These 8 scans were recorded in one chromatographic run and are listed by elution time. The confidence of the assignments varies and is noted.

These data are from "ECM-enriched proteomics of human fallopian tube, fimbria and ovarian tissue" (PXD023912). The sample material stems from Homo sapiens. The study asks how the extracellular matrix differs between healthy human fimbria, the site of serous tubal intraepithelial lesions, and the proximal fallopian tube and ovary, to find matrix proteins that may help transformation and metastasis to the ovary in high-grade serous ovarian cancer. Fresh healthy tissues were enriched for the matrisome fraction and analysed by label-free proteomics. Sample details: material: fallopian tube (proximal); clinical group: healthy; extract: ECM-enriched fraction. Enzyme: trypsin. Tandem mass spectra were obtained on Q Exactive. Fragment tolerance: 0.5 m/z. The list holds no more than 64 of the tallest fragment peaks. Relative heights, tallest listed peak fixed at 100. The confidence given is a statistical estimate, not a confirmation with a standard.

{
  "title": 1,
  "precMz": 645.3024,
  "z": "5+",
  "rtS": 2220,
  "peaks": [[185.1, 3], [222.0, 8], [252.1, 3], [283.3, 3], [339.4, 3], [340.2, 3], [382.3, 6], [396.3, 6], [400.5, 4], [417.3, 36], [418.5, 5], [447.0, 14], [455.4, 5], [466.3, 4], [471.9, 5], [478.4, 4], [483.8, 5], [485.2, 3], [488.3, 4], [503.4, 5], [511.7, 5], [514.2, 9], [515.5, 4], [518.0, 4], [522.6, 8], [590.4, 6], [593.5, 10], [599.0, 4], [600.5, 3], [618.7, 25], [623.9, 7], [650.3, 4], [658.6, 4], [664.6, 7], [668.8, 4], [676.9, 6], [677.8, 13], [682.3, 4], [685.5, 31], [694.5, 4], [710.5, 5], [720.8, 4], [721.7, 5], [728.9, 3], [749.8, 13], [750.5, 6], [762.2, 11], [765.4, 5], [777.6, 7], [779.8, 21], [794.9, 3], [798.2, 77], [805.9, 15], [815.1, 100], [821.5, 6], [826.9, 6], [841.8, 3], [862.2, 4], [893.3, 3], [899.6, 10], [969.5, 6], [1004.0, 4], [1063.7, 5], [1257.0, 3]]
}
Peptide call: DGSP(+15.99)GGKGDRGENGSP(+15.99)GAPGAP(+15.99)GHP(+15.99)GPP(+15.99)GPVGPAGK
Probability: 30%
Matched peaks:
447.0	y10++
618.7	b21+++
682.3	y8
685.5	y15++
749.8	y17++
779.8	b17++
798.2	y18++
805.9	b18-H2O++
815.1	b18++
862.2	y20++
899.6	b30+++

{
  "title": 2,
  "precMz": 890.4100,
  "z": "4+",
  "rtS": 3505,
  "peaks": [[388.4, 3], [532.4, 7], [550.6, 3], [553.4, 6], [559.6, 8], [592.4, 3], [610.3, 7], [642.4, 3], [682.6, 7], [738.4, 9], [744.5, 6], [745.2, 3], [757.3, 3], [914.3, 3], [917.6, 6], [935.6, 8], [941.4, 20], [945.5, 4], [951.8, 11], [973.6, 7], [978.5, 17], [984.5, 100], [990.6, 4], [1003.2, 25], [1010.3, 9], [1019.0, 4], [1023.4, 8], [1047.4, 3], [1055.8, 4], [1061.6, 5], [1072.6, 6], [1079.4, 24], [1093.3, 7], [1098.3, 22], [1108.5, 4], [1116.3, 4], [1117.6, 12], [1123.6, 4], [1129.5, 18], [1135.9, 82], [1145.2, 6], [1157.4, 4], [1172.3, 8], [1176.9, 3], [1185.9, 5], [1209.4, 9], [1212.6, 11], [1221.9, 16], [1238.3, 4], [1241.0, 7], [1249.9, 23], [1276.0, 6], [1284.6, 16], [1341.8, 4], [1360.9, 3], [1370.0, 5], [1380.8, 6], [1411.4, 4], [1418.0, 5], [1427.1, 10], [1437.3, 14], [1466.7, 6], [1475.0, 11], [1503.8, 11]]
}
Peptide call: GP(+15.99)PGPMGPP(+15.99)GLAGPP(+15.99)GESGREGAP(+15.99)GAEGSP(+15.99)GRDGSP(+15.99)GAK
Probability: 20%
Alternatives: GPP(+15.99)GPMGP(+15.99)PGLAGPP(+15.99)GESGREGAP(+15.99)GAEGSP(+15.99)GRDGSP(+15.99)GAK (15%)
Localization is not certain.
Matched peaks (best match):
388.4	y4
532.4	y6
553.4	b6
559.6	y12++
610.3	b7
951.8	y31+++
973.6	y10
990.6	b11
1003.2	y33+++
1061.6	b12
1093.3	b24++
1098.3	y36+++
1117.6	y12
1172.3	y25++
1221.9	b27++
1249.9	y27++ or b28++
1284.6	b29-H2O++
1427.1	y31++
1475.0	y32++
1503.8	y33++

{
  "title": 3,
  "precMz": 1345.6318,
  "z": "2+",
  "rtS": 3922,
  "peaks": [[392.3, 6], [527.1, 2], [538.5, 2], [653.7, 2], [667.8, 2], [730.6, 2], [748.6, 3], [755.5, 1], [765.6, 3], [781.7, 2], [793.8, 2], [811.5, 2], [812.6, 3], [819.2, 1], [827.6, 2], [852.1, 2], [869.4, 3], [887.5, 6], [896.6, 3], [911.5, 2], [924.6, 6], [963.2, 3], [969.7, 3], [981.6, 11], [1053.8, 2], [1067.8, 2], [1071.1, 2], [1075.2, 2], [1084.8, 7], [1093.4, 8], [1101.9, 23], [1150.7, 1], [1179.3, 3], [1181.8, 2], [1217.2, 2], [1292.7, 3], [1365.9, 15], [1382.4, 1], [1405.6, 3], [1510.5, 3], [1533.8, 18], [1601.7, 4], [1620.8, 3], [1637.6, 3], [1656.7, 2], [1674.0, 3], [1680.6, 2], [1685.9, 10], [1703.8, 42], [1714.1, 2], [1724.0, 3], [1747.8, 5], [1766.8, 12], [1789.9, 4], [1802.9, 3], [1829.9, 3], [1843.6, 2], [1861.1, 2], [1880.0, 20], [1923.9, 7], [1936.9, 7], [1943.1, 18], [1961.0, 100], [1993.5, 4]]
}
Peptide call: GFP(+15.99)GNP(+15.99)GAP(+15.99)GSP(+15.99)GPAGQQGAIGSP(+15.99)GPAGPR
Probability: 35%
Matched peaks:
811.5	y9
924.6	y10
1101.9	y25++
1365.9	y15
1533.8	y17
1620.8	b18-H2O
1685.9	y19-H2O
1703.8	y19
1766.8	b20
1829.9	y21-H2O
1880.0	b21
1936.9	b22
1943.1	y22-H2O
1961.0	y22

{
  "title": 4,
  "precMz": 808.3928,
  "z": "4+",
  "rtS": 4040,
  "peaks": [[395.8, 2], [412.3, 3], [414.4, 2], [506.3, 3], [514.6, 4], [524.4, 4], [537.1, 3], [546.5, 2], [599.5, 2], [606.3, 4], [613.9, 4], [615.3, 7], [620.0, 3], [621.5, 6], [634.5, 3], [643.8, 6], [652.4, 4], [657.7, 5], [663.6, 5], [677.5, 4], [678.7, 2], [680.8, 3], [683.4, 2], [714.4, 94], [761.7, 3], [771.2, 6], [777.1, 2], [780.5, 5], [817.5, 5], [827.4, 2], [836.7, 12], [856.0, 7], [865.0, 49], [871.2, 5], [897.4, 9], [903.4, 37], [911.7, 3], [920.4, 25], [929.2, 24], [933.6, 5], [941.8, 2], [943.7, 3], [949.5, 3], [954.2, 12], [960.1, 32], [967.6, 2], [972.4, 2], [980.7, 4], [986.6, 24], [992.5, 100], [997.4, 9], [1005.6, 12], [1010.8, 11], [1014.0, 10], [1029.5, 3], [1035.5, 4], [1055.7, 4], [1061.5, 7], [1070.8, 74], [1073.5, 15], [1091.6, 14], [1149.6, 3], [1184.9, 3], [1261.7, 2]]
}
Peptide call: GAAGPP(+15.99)GPP(+15.99)GAAGTP(+15.99)GLQGMP(+15.99)GERGGLGSP(+15.99)GPKGDK
Probability: 45%
Alternatives: GAAGPP(+15.99)GPP(+15.99)GAAGTP(+15.99)GLQGMPGERGGLGSP(+15.99)GP(+15.99)KGDK (10%)
Localization is not certain.
Matched peaks (best match):
506.3	b7-H2O
524.4	b7
714.4	y7
780.5	b19++
836.7	y17++
865.0	y18++
897.4	y29-H2O+++
903.4	y29+++
920.4	y19-H2O++ or y19-NH3++
929.2	y19++
933.6	b12
960.1	y31+++
986.6	b23-H2O++ or y32-H2O+++
992.5	y32+++
1014.0	y21++
1070.8	y22++
1073.5	b24++ or b14-H2O
1091.6	b14
1261.7	b16

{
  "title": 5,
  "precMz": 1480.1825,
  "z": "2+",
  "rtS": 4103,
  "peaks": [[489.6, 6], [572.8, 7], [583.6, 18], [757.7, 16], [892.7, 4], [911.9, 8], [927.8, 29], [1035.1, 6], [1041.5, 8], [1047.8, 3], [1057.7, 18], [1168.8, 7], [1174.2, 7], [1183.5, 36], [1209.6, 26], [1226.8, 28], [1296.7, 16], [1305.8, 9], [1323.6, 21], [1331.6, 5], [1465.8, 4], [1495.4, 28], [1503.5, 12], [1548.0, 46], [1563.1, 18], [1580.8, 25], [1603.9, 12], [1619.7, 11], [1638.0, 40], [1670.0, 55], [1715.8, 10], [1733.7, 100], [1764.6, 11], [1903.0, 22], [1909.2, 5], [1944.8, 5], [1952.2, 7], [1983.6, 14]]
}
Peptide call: GPP(+15.99)GAAGAP(+15.99)GPQGFQGPAGEP(+15.99)GEP(+15.99)GQTGPAGAR
Probability: 30%
Matched peaks:
757.7	y8
927.8	y10
1047.8	b13
1174.2	y25-H2O++
1183.5	y25++
1209.6	y13-NH3 or y26-H2O++
1226.8	y13
1305.8	b15-NH3
1465.8	y16-H2O
1548.0	b18
1580.8	y17
1638.0	y18
1733.7	b20
1952.2	y21-H2O

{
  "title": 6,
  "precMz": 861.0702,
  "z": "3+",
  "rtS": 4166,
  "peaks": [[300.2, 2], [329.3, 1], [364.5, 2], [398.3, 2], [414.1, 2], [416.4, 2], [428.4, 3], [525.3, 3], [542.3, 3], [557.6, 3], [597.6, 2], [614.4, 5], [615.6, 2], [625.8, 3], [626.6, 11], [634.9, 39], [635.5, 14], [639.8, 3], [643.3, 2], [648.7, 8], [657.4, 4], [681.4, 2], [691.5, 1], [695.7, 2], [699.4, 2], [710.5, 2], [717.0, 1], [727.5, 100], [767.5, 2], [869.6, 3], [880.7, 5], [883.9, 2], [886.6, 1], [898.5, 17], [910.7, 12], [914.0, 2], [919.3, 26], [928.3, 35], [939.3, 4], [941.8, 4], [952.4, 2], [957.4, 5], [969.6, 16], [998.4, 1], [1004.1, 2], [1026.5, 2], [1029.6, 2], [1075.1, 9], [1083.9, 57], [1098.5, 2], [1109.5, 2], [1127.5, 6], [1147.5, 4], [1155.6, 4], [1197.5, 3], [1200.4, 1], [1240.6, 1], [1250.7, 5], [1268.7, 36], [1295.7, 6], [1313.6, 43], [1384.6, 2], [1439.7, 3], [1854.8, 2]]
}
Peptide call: unassigned

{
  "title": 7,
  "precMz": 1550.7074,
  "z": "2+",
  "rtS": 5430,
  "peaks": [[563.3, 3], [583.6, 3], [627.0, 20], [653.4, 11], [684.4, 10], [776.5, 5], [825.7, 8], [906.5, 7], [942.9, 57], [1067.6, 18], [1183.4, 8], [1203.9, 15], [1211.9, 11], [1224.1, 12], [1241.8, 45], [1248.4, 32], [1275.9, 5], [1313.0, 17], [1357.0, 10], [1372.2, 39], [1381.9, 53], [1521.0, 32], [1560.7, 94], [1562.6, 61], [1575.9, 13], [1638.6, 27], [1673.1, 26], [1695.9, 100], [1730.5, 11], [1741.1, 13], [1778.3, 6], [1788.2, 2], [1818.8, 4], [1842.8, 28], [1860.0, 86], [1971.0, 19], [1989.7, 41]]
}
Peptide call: unassigned

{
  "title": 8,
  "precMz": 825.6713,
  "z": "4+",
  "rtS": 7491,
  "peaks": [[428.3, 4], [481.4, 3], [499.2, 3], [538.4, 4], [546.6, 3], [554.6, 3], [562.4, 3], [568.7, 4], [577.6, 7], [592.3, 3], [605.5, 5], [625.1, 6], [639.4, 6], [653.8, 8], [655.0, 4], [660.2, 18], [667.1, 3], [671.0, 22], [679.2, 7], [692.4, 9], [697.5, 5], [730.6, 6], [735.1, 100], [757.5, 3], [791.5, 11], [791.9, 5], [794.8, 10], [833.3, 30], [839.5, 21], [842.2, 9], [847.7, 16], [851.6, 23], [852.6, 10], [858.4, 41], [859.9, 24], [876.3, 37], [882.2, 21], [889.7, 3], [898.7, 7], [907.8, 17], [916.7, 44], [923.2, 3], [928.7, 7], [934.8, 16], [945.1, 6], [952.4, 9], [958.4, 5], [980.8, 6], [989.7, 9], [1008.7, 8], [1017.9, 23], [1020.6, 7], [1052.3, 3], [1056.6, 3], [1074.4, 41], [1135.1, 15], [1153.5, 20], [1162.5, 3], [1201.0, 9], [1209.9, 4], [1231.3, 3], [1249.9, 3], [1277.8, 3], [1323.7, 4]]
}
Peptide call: GPSGEAGTAGPP(+15.99)GTP(+15.99)GPQGLLGAP(+15.99)GILGLP(+15.99)GSRGER
Probability: 35%
Matched peaks:
428.3	b5
671.0	y13++
735.1	y15++
791.5	y16++
833.3	y26-H2O+++
858.4	y27+++
859.9	b20++
876.3	y18++
882.2	y28+++ or b11
916.7	b21++
934.8	y30+++
945.1	b22++
1008.7	y21-H2O++
1017.9	y21++
1052.3	b13
1074.4	y22++
1153.5	b14 or y24++